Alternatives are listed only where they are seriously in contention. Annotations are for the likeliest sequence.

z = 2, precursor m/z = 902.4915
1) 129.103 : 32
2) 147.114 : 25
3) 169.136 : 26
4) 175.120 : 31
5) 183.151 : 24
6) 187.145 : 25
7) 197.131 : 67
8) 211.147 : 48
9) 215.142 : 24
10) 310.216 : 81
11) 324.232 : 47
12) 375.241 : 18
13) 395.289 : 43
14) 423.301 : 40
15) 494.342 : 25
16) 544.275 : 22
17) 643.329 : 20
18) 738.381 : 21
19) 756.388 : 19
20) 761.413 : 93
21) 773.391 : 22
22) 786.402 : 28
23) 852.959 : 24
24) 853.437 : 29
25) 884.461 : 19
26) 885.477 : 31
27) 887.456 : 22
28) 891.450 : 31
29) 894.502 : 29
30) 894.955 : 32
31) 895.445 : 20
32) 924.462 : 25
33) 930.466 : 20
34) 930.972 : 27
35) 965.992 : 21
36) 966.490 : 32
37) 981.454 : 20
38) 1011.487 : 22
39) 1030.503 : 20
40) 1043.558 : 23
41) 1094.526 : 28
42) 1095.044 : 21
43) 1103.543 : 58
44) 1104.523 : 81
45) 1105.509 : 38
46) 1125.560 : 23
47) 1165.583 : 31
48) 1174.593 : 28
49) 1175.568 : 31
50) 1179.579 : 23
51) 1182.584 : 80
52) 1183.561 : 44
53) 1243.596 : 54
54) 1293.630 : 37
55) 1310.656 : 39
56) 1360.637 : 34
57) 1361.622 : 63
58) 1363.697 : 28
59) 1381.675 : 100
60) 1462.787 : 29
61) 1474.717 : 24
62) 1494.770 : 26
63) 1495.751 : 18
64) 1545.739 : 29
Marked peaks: 1381.675 (y13) | 761.413 (y7) | 310.216 (b3) | 1182.584 (y11) | 197.131 (b2) | 324.232 (internal PLI) | 423.301 (b4) | 1310.656 (y12) | 1293.630 (y12-NH3) | 129.103 (y1-H2O) | 169.136 (a2) | 1494.770 (y14) | 147.114 (y1) | 924.462 (y8) | 494.342 (b5) | 852.959 (y16(2+)) | 1043.558 (b10) | 1125.560 (y10) | 1011.487 (y9)
Match: VPLIAQGNSYPSETTVK (prob. 0.99)
PTMs: none
Source protein: Laminin subunit gamma-1 (LAMC1, P11047)
Position in protein: 606-622
Measured neutral mass: 1802.968 Da

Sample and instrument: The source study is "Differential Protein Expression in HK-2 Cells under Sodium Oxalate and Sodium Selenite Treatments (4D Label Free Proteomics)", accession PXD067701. Derived from Homo sapiens. Human proximal tubular HK-2 cells were exposed to sodium oxalate (with sodium selenite also studied) to investigate oxalate-induced injury and ferroptosis by label-free proteomics. These runs hold untreated HK-2 cells and sodium oxalate-treated cells, three replicates each. Conditions of this sample: strain: HK-2; material: cells. Proteins were subjected to digestion with trypsin. Spectra were recorded on Q Exactive using HCD fragmentation.